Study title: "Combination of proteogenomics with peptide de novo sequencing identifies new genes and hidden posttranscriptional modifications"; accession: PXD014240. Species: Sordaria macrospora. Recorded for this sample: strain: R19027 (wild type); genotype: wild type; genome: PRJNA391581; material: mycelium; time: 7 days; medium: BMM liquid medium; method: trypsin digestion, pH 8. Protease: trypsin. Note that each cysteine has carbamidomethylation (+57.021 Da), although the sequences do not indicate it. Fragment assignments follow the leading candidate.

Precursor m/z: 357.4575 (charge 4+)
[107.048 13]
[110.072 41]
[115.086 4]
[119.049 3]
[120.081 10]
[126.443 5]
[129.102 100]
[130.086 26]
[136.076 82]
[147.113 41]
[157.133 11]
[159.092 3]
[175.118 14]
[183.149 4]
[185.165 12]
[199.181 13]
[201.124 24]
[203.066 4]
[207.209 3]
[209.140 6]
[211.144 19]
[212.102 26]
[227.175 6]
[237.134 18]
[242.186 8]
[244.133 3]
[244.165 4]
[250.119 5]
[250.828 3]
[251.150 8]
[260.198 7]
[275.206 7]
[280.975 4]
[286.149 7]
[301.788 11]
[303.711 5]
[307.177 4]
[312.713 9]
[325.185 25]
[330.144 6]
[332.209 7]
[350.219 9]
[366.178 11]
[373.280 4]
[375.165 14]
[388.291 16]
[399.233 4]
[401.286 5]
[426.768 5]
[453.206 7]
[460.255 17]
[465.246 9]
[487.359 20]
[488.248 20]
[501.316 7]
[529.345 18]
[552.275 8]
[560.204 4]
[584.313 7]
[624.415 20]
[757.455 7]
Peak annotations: 147.113: y1 +K, 275.206: y2 +K, 388.291: y3 +L, 487.359: y4 +V, 624.415: y5 +H, 312.713: y5²⁺, 426.768: y7²⁺ +DI, 211.144: b2 +LP, 325.185: b3 +N, 488.248: b4 +Y, 129.102: y1-H2O, 130.086: y1-NH3, 307.177: b3-H2O, 183.149: a2, 460.255: a4, 203.066: internal SD, 209.140: internal HV-CO, 212.102: internal PN, 237.134: internal HV, 242.186: internal LK, 251.150: internal IH, 350.219: internal IHV, 366.178: internal DIH, 375.165: internal PNY, 453.206: internal SDIH, 465.246: internal DIHV, 110.072: Imm-H, 136.076: Imm-Y
Peptide: LPNYSDIHVLKK
Estimated confidence: 0.99
Lower-ranked matches: -
Calculated mass: 1425.7980 Da
Precursor error: +2.0 ppm
Explained intensity: 70%
Cleavages seen: 9 of 11
Organism: Sordaria macrospora
Precursor neutral mass: 1425.801 Da
Order taken from the database: L1-P2, D6-I7